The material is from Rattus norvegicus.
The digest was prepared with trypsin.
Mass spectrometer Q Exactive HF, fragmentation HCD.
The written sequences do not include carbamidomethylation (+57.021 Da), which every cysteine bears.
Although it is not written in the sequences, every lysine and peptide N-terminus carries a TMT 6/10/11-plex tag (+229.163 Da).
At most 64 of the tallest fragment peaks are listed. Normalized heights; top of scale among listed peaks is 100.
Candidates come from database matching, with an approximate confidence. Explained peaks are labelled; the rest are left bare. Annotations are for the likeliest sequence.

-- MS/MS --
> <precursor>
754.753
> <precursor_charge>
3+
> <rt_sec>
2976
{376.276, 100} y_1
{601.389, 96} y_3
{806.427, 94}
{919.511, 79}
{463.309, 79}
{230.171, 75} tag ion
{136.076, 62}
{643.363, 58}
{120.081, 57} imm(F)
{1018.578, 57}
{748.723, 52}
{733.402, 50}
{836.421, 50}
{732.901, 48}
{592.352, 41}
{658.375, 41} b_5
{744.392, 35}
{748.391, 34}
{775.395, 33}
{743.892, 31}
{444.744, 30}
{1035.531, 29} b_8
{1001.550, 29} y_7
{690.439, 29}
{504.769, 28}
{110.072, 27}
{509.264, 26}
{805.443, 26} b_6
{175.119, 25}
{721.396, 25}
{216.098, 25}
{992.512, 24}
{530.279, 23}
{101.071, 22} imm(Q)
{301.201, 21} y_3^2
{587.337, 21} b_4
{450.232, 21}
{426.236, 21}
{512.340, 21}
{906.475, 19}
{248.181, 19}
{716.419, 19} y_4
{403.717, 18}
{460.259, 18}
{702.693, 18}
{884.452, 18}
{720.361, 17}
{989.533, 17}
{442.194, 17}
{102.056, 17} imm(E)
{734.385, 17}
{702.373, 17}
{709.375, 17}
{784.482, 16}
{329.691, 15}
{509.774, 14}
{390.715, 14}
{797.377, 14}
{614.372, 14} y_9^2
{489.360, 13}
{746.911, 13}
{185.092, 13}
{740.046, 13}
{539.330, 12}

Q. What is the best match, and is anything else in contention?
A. SAAQAFTELLN[Deamidated]GLDPQK
Assignment confidence: probable

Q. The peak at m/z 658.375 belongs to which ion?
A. You are looking at b_5 at m/z 658.375, which corresponds to the first 5 residues (SAAQA), charge 1+.

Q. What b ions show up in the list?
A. b4, b5, b6 and b8.

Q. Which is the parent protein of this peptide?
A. E3 ubiquitin-protein ligase TTC3 (Ttc3, D3ZSP7), residues 528 to 544; it is shared, with other genes numbering 1.

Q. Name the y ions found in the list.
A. y1, y3, y4, y7 and y9.